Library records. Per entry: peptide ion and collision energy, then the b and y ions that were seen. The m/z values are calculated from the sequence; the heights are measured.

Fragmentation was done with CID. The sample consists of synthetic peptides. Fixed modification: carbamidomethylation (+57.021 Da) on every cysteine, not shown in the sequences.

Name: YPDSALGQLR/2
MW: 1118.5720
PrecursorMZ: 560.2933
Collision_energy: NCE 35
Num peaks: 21
175.119 4 y(1)
261.123 12 b(2)
288.203 8 y(2)
293.687 1 y(5)++
329.206 1 y(6)++
372.722 1 y(7)++
376.150 18 b(3)
416.262 7 y(3)
430.235 1 y(8)++
463.182 11 b(4)
473.283 100 y(4)
534.219 14 b(5)
586.367 77 y(5)
647.304 22 b(6)
657.404 37 y(6)
704.325 2 b(7)
744.436 52 y(7)
832.384 4 b(8)
859.463 82 y(8)
945.468 4 b(9)
956.516 18 y(9)

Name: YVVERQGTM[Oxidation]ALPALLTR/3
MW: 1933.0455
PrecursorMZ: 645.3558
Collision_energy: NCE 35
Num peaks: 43
195.129 1 y(3)++
263.139 5 b(2)
276.167 1 y(2)
287.190 1 y(5)++
324.179 1 b(5)++
335.716 16 y(6)++
362.207 1 b(3)
388.208 1 b(6)++
389.251 3 y(3)
392.258 1 y(7)++
467.243 1 b(8)++
491.250 1 b(4)
501.294 1 y(9)++
502.335 6 y(4)
540.761 3 b(9)++
551.818 3 y(10)++
573.372 4 y(5)
576.279 49 b(10)++
580.329 6 y(11)++
632.821 51 b(11)++
644.358 1 y(12)++
670.425 100 y(6)
681.348 2 b(12)++
716.866 3 b(13)++
722.409 5 y(13)++
773.408 3 b(14)++
775.410 2 b(6)
783.509 3 y(7)
786.930 8 y(14)++
829.950 2 b(15)++
832.431 2 b(7)
836.464 42 y(15)++
854.546 13 y(8)
880.474 2 b(16)++
885.998 2 y(16)++
933.479 1 b(8)
1001.581 2 y(9)
1080.514 1 b(9)
1102.629 1 y(10)
1151.551 2 b(10)
1159.650 1 y(11)
1264.635 6 b(11)
1545.809 1 b(14)

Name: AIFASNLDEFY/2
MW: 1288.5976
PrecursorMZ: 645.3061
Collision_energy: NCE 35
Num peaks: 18
182.081 4 y(1)
185.128 1 b(2)
329.150 33 y(2)
332.197 8 b(3)
403.234 9 b(4)
458.192 6 y(3)
490.266 16 b(5)
573.219 31 y(4)
604.309 12 b(6)
686.303 12 y(5)
717.393 31 b(7)
800.346 22 y(6)
832.420 11 b(8)
887.378 15 y(7)
958.415 10 y(8)
961.463 54 b(9)
1105.484 4 y(9)
1108.531 100 b(10)